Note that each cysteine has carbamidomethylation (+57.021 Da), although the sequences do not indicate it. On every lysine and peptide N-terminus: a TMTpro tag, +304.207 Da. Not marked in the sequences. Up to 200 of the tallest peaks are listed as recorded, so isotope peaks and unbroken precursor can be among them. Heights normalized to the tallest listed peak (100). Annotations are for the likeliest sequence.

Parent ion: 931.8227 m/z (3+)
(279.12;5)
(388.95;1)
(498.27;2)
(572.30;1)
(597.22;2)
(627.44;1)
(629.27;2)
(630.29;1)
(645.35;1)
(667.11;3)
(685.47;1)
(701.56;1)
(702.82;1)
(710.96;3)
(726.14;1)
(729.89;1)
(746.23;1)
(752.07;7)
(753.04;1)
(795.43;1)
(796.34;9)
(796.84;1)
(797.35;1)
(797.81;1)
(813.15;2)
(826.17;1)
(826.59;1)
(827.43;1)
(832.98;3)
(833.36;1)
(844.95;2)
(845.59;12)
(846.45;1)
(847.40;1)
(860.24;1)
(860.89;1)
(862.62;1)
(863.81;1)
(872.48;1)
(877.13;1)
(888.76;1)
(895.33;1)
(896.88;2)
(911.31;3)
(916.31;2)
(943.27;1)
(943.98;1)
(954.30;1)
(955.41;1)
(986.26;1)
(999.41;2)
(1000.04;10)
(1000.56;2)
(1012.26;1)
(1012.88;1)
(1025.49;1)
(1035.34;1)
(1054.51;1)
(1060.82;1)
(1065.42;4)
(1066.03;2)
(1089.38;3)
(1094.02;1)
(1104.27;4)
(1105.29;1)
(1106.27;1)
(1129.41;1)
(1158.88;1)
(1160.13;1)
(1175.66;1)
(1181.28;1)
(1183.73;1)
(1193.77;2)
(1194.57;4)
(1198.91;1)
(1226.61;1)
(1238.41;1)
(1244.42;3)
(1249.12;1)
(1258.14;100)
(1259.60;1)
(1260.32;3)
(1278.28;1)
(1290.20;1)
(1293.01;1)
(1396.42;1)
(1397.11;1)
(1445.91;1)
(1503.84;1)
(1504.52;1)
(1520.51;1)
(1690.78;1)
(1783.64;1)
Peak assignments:
279.12 → y2
498.27 → b3 2+
845.59 → b8 2+
1000.04 → b11 2+
1065.42 → b12 2+
1194.57 → b15 2+
1258.14 → b16 2+
Candidates, best first:
* EKEFFDVWPVLMGEAQPY - firm
Formula: C120[13C]14H195N23[15N]4O35S
Calculated mass: 2792.4381 Da
Error: +2.9 ppm
Explained intensity: 57%
Cleavages seen: 6 of 17
Source protein: Rod cGMP-specific 3',5'-cyclic phosphodiesterase subunit beta (Pde6b, P23440)
Protein positions: 283-300
Species: Mus musculus
Precursor neutral mass: 2792.446 Da
Specificity: one end was not made by the enzyme
Order not fixed by the main ion series: E1-E3, F4-W8, P9-L11, G13-A15, P17-Y18

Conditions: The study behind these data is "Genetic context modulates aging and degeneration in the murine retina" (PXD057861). Sample organism: Mus musculus. Sample conditions: material: retina; mixed conditions: nine mouse strains at 4, 12 and 18 months, both sexes, plus pooled carrier channel. Cleaved with trypsin. The peptide ions were fragmented by CID; the mass spectrometer was Orbitrap Eclipse. The fragment scans are low resolution (about ±0.5 m/z).